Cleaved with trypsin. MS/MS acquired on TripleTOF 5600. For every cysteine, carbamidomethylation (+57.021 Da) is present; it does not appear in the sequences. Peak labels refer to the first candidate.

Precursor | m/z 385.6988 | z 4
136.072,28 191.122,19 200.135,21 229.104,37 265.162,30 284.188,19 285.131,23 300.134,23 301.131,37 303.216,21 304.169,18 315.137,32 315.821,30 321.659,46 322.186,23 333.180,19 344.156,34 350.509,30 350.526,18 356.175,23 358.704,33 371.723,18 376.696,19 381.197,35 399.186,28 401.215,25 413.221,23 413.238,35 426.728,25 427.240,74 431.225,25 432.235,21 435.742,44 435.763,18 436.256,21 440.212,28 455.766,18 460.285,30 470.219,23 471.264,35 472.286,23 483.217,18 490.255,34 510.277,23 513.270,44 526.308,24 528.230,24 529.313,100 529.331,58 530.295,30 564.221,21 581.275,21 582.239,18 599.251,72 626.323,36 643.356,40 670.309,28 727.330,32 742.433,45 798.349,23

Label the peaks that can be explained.
mz,ion
191.122,a2
265.162,y4^2
300.134,b5^2
303.216,y2
322.186,y5^2
356.175,b3
371.723,y6^2
381.197,parent-H2O^4
427.240,y7-NH3^2
435.742,y7^2
440.212,b8-H2O^2
470.219,b4
471.264,y8^2
490.255,y12^3
529.313,y4
582.239,b5-NH3
599.251,b5
626.323,y5-NH3
643.356,y5
670.309,b6
742.433,y6
798.349,b7

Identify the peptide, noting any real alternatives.
AFHNEAQVNPERK
Chance of being right: 99%

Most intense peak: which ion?
The peak at m/z 529.313 comes from y4, that is, the last 4 residues (PERK), charge 1+.

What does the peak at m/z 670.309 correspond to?
At m/z 670.309: b6, corresponding to the first 6 residues (AFHNEA), charge 1+.

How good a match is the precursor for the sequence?
Calculation gives m/z 385.6970, hence an error of +4.6 ppm.